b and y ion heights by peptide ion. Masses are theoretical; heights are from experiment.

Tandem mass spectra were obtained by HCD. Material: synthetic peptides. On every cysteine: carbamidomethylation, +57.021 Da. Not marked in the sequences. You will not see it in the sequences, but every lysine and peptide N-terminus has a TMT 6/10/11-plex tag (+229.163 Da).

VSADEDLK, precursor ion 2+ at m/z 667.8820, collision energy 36
329.239 = 0.47 (b1),
376.276 = 0.38 (y1),
416.271 = 0.18 (b2),
487.308 = 0.10 (b3),
489.360 = 1.00 (y2),
602.335 = 0.57 (b4),
604.387 = 0.16 (y3),
731.377 = 0.13 (b5),
733.429 = 0.40 (y4),
846.404 = 0.89 (b6),
848.456 = 0.12 (y5),
919.493 = 0.12 (y6),
959.488 = 0.17 (b7),
1006.525 = 0.65 (y7)

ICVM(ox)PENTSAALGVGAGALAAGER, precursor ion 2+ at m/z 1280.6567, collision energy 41
175.119 = 0.23 (y1),
304.162 = 0.02 (y2),
343.254 = 0.62 (b1),
361.183 = 0.05 (y3),
432.220 = 0.08 (y4),
503.285 = 1.00 (b2),
602.353 = 0.47 (b3),
616.341 = 0.05 (y6),
687.378 = 0.05 (y7),
744.400 = 0.08 (y8),
749.389 = 0.10 (b4),
815.437 = 0.05 (y9),
872.458 = 0.12 (y10),
971.527 = 0.04 (y11),
975.484 = 0.02 (b6),
1028.548 = 0.14 (y12),
1089.527 = 0.02 (b7),
1141.632 = 0.05 (y13),
1212.670 = 0.05 (y14),
1283.707 = 0.05 (y15),
1370.739 = 0.04 (y16),
1471.786 = 0.02 (y17),
1585.829 = 0.01 (y18),
1811.925 = 0.02 (y20)

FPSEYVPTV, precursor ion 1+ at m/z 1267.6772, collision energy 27
316.187 = 0.03 (y3),
377.239 = 0.14 (b1),
415.255 = 0.01 (y4),
561.323 = 0.02 (b3),
690.366 = 0.12 (b4),
853.429 = 0.37 (b5),
891.446 = 0.06 (y8),
952.498 = 1.00 (b6),
1049.551 = 0.02 (b7),
1150.598 = 0.04 (b8)

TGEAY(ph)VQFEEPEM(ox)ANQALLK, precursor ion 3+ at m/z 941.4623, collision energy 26
376.276 = 0.47 (y1),
489.360 = 0.42 (y2),
588.319 = 0.05 (b4),
602.444 = 0.37 (y3),
673.481 = 0.37 (y4),
680.379 = 1.00 (y10^2),
744.900 = 0.10 (y11^2),
801.540 = 0.14 (y5),
809.421 = 0.04 (y12^2),
831.349 = 0.18 (b5),
915.582 = 0.17 (y6),
930.417 = 0.25 (b6),
986.620 = 0.14 (y7),
1058.476 = 0.38 (b7),
1133.655 = 0.05 (y8),
1205.544 = 0.14 (b8),
1334.587 = 0.20 (b9),
1359.750 = 0.19 (y10),
1463.629 = 0.59 (b10)

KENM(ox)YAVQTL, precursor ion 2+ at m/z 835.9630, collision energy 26
132.102 = 0.04 (y1),
233.150 = 0.06 (y2),
361.208 = 0.10 (y3),
460.277 = 0.01 (y4),
570.810 = 0.12 (b5^2),
587.428 = 0.03 (b1),
606.328 = 0.44 (b6^2),
655.863 = 0.67 (b7^2),
719.892 = 1.00 (b8^2),
770.416 = 0.47 (b9^2),
830.514 = 0.02 (b3),
977.549 = 0.02 (b4),
1140.612 = 0.02 (b5),
1211.649 = 0.08 (b6),
1310.718 = 0.12 (b7),
1438.776 = 0.02 (b8)

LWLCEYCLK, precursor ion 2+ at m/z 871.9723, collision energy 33
343.254 = 1.00 (b1),
376.276 = 0.49 (y1),
489.360 = 0.26 (y2),
529.334 = 0.76 (b2),
642.418 = 0.43 (b3),
649.390 = 0.31 (y3),
802.448 = 0.19 (b4),
812.454 = 0.40 (y4),
931.491 = 0.33 (b5),
941.496 = 0.26 (y5),
1094.554 = 0.18 (b6),
1101.527 = 0.72 (y6),
1214.611 = 0.50 (y7),
1254.585 = 0.20 (b7),
1367.669 = 0.10 (b8),
1400.690 = 0.62 (y8)

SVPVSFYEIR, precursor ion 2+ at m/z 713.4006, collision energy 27
175.119 = 0.37 (y1),
288.203 = 1.00 (y2),
317.202 = 0.38 (b1),
416.271 = 0.94 (b2),
505.769 = 0.04 (y8^2),
555.303 = 0.02 (y9^2),
580.309 = 0.02 (y4),
612.392 = 0.08 (b4),
699.424 = 0.13 (b5),
727.377 = 0.04 (y5),
814.409 = 0.04 (y6),
846.492 = 0.14 (b6),
1009.556 = 0.07 (b7),
1010.531 = 0.60 (y8),
1109.599 = 0.08 (y9),
1138.598 = 0.31 (b8),
1251.682 = 0.06 (b9)

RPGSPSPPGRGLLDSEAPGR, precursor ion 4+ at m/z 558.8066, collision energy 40
165.100 = 0.04 (y3^2),
175.119 = 0.48 (y1),
193.639 = 0.11 (b1^2),
232.140 = 0.04 (y2),
270.676 = 0.08 (b3^2),
314.192 = 0.23 (b4^2),
329.193 = 0.36 (y3),
362.719 = 0.05 (b5^2),
386.271 = 0.12 (b1),
400.230 = 0.67 (y4),
406.235 = 0.46 (b6^2),
406.902 = 0.15 (b10^3),
454.761 = 0.04 (b7^2),
463.604 = 0.04 (b12^3),
474.588 = 0.11 (y14^3),
501.298 = 0.04 (b13^3),
503.288 = 0.03 (b8^2),
529.273 = 0.12 (y5),
531.798 = 0.15 (b9^2),
539.641 = 0.82 (b14^3),
568.651 = 0.08 (b15^3),
611.665 = 0.45 (b16^3),
616.305 = 1.00 (y6),
627.378 = 0.08 (b4),
635.344 = 0.23 (b17^3),
662.852 = 0.59 (y13^2),
686.703 = 0.07 (b19^3),
711.378 = 0.67 (y14^2),
731.332 = 0.42 (y7),
754.894 = 0.30 (y15^2),
803.421 = 0.39 (y16^2),
808.957 = 0.17 (b14^2),
811.462 = 0.15 (b6),
844.416 = 0.22 (y8),
852.473 = 0.05 (b15^2),
916.994 = 0.17 (b16^2),
923.974 = 0.15 (y19^2),
952.513 = 0.07 (b17^2),
957.500 = 0.06 (y9),
1014.521 = 0.21 (y10)

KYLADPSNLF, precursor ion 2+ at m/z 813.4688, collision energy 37
166.086 = 0.01 (y1),
279.170 = 0.01 (y2),
525.323 = 1.00 (b5^2),
573.850 = 0.04 (b6^2),
577.298 = 0.01 (y5),
587.428 = 0.05 (b1),
617.366 = 0.10 (b7^2),
674.387 = 0.15 (b8^2),
730.929 = 0.02 (b9^2),
750.491 = 0.03 (b2),
863.576 = 0.03 (b3),
934.613 = 0.03 (b4),
1049.640 = 0.13 (b5),
1347.767 = 0.01 (b8)

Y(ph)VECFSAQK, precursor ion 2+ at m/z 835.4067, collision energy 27
376.276 = 1.00 (y1),
473.200 = 0.50 (b1),
504.334 = 0.43 (y2),
572.268 = 0.33 (b2),
575.371 = 0.29 (y3),
662.403 = 0.51 (y4),
701.311 = 0.51 (b3),
809.472 = 0.32 (y5),
861.342 = 0.23 (b4),
969.503 = 0.45 (y6),
1008.410 = 0.24 (b5),
1095.442 = 0.14 (b6),
1098.545 = 0.30 (y7),
1166.479 = 0.14 (b7),
1197.614 = 0.36 (y8),
1294.538 = 0.34 (b8)